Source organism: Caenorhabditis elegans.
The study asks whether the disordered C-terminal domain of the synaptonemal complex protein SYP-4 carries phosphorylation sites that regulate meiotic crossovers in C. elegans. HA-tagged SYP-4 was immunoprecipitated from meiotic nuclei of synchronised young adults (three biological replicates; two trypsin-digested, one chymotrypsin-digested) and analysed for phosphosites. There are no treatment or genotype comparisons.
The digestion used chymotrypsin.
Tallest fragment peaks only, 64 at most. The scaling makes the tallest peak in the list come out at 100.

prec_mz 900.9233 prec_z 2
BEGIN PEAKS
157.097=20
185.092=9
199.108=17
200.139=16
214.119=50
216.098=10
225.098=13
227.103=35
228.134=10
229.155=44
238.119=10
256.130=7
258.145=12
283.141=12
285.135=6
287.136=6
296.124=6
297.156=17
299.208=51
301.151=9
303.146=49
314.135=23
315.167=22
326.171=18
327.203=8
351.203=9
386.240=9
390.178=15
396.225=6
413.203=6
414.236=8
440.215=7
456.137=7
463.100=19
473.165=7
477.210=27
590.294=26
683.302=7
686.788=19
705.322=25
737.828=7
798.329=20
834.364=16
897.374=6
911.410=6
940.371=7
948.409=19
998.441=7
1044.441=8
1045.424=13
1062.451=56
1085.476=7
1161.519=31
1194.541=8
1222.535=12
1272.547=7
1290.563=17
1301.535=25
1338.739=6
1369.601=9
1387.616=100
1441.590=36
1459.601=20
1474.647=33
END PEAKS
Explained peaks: 303.146 -> y2, 390.178 -> y3, 477.210 -> y4, 590.294 -> y5, 705.322 -> y6, 834.364 -> y7, 948.409 -> y8, 1062.451 -> y9, 1161.519 -> y10, 1290.563 -> y11, 1387.616 -> y12, 1474.647 -> y13, 737.828 -> y13^2+, 157.097 -> b2, 214.119 -> b3, 327.203 -> b4, 414.236 -> b5, 285.135 -> y2-18, 1044.441 -> y9-18, 1045.424 -> y9-17, 1272.547 -> y11-18, 1369.601 -> y12-18, 396.225 -> b5-18, 299.208 -> a4, 386.240 -> a5, 185.092 -> int. SP, 199.108 -> int. PE-28, 225.098 -> int. SH, 227.103 -> int. PE, 228.134 -> int. GGI, 258.145 -> int. GIS, 296.124 -> int. SPE-18, 314.135 -> int. SPE, 315.167 -> int. GGIS, 326.171 -> int. PEV, 413.203 -> int. SPEV, 440.215 -> int. PEVN, 473.165 -> int. NNED, 683.302 -> int. PEVNNE
Possible sequences: {"VGGISPEVNNEDLSSHF": 0.99}
Mods: none
Chemical formula: C77H117N21O29
Monoisotopic mass: 1799.8326 Da
Precursor error: -0.3 ppm
Bond coverage: 14 of 16
Species: Caenorhabditis elegans
Neutral mass: 1799.832 Da
Residues whose order the peaks leave open: V1-G2, H16-F17